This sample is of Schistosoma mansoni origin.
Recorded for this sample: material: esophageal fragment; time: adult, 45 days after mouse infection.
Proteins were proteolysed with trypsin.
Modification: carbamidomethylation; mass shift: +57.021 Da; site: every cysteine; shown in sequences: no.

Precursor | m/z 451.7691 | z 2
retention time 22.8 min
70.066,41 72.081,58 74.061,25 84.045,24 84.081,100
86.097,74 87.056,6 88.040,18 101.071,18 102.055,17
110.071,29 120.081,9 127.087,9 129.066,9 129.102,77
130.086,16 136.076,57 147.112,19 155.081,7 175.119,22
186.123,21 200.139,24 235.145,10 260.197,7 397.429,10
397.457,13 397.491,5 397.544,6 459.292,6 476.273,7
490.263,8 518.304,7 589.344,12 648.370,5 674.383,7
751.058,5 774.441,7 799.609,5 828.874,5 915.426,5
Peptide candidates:
  KNAISELK (0.98)
Mods: none | Chemical formula: C39H71N11O13 | Calculated mass: 901.5233 Da | Error: +0.4 ppm | Explained intensity: 45% | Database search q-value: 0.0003 | Protein's organism: Schistosoma mansoni | Neutral mass: 901.524 Da
Ion assignments: 147.112 y1; 260.197 y2; 476.273 y4; 589.344 y5; 774.441 y7; 129.102 y1-H2O; 130.086 y1-NH3; 84.045 immonium E-H2O; 84.081 immonium K-NH3; 86.097 immonium L/I; 87.056 immonium N; 102.055 immonium E